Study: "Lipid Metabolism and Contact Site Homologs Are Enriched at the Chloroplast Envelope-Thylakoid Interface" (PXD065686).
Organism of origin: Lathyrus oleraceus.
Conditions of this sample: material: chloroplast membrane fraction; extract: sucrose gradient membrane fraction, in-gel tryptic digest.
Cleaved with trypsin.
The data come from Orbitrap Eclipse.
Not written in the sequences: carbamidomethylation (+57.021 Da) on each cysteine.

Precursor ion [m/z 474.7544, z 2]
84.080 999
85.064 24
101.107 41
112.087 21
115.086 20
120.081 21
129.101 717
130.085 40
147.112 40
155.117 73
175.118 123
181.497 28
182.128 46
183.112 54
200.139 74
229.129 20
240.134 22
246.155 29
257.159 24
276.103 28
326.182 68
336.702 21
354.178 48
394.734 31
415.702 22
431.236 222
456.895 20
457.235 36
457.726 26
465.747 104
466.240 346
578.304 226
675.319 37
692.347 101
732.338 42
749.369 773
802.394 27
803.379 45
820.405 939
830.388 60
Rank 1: KAGNFGQAR (confidence 99%)
Theoretical neutral mass: 947.4937 Da; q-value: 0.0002; From protein: Chlorophyll a-b binding protein, chloroplastic (KIW84_020096, A0A9D4Y8R9); Location: 26-34; Measured neutral mass: 947.494 Da
Identified fragments:
ion	m/z
imm. K-NH3	84.080
y8	820.405
y7	749.369
precursor-NH3²⁺	466.240
y5	578.304
y4	431.236
y1	175.118
precursor-H2O²⁺	465.747
y6	692.347
b2	200.139
b2-NH3	183.112
b4-NH3	354.178
b2-H2O	182.128
y8-NH3	803.379
y7-NH3	732.338
a1	101.107
y6-NH3	675.319
y2	246.155
b3	257.159
b3-NH3	240.134
imm. F	120.081
imm. R-NH3	112.087
y2-NH3	229.129